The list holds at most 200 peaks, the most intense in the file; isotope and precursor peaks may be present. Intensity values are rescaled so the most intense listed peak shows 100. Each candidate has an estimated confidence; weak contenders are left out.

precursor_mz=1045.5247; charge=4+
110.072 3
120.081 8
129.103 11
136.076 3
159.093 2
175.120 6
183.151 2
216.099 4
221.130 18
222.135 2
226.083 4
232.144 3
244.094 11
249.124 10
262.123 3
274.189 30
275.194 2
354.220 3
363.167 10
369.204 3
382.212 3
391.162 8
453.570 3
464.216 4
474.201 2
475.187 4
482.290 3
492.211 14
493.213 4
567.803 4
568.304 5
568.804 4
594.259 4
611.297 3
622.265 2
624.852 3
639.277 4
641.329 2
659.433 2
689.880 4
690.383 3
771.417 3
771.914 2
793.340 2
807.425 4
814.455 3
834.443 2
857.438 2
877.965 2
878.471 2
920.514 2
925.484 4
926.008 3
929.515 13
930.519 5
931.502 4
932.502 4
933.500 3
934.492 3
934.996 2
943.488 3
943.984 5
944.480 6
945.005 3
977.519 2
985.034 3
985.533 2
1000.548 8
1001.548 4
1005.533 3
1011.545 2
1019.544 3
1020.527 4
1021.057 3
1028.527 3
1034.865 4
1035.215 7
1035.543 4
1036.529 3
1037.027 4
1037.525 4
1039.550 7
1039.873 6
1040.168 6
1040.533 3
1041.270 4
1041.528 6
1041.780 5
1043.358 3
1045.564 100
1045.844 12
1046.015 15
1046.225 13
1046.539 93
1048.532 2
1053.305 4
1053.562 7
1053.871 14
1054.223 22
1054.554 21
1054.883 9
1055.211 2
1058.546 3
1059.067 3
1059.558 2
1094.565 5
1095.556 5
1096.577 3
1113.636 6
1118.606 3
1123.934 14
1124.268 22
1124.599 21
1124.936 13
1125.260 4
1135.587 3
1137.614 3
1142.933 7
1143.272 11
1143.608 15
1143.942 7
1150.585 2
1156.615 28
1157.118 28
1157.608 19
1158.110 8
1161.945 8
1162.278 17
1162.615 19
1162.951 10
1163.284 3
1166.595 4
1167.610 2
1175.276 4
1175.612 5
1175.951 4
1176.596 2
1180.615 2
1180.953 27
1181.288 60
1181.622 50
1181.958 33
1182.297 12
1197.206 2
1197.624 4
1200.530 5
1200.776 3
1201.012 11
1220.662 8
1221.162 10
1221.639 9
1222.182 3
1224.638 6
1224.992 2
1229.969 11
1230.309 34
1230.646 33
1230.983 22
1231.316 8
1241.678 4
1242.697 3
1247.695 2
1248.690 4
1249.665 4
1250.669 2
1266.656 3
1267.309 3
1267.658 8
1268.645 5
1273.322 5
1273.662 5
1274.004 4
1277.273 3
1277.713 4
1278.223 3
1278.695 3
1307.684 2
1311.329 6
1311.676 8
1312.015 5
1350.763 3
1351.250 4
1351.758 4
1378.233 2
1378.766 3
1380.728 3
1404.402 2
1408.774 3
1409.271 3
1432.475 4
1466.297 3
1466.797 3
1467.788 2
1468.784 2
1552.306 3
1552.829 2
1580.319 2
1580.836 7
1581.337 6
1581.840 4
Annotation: 110.07 -> immonium H, 120.08 -> immonium F, 136.08 -> immonium Y, 175.12 -> y1, 221.13 -> a2, 222.14 -> a2 M+1, 232.14 -> y2, 249.12 -> b2, 363.17 -> b3, 369.20 -> y3, 391.16 -> int(FNE), 464.22 -> a4, 474.20 -> b4-H2O, 475.19 -> b4-NH3, 482.29 -> y4, 492.21 -> b4, 493.21 -> b4 M+1, 622.27 -> b5-NH3, 639.28 -> b5, 689.88 -> y12++, 690.38 -> y12++ M+1, 771.42 -> y13++, 771.91 -> y13++ M+1, 929.52 -> y8, 930.52 -> y8 M+1, 944.48 -> y16++, 977.52 -> y25+++, 1000.55 -> y9, 1001.55 -> y9 M+1, 1034.87 -> y27+++, 1041.27 -> parent-NH3++++, 1041.53 -> parent-NH3++++ M+1, 1041.78 -> parent-NH3++++ M+2, 1053.87 -> y28+++, 1058.55 -> y18++, 1113.64 -> y10, 1123.93 -> y30+++, 1124.27 -> y30+++ M+1, 1124.60 -> y30+++ M+2, 1124.94 -> y30+++ M+3, 1142.93 -> y31+++, 1143.27 -> y31+++ M+1, 1143.61 -> y31+++ M+2, 1143.94 -> y31+++ M+3, 1156.62 -> y20++, 1157.12 -> y20++ M+1, 1161.95 -> y32+++, 1162.28 -> y32+++ M+1, 1162.62 -> y32+++ M+2, 1162.95 -> y32+++ M+3, 1180.95 -> y33+++, 1181.29 -> y33+++ M+1, 1181.62 -> y33+++ M+2, 1181.96 -> y33+++ M+3, 1220.66 -> y21++, 1221.16 -> y21++ M+1, 1229.97 -> y34+++, 1230.31 -> y34+++ M+1, 1230.65 -> y34+++ M+2, 1230.98 -> y34+++ M+3, 1241.68 -> y11, 1350.76 -> y23++, 1378.77 -> y12, 1580.32 -> y28++
Top hit: TFNEFGGGPIGGDDDFIKPVVEFQAYHQLAPNHVLHGR
Probability correct: 0.99
Elemental formula: C191H276N52O55
Calculated mass: 4178.0399 Da
Precursor mass error: +7.1 ppm
Cleavages seen: 25 of 37
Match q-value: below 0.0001
From protein: Outer membrane protein assembly factor BamA (bamA, Q729H8)
Location: 615-652
Organism: Nitratidesulfovibrio vulgaris
Observed mass: 4178.070 Da

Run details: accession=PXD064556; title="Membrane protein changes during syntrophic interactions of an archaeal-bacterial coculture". Species listed for the study: Nitratidesulfovibrio vulgaris str. Hildenborough and Methanococcus maripaludis S2. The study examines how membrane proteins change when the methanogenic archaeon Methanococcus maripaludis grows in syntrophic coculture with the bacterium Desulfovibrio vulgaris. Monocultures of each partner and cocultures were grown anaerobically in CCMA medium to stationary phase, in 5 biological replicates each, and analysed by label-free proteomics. Experimental condition: material: whole cells; medium: CCMA medium, anaerobic, 37 °C; time: stationary phase. The protein sample was treated with trypsin for digestion. Recorded with HCD fragmentation (instrument: Orbitrap Exploris 480).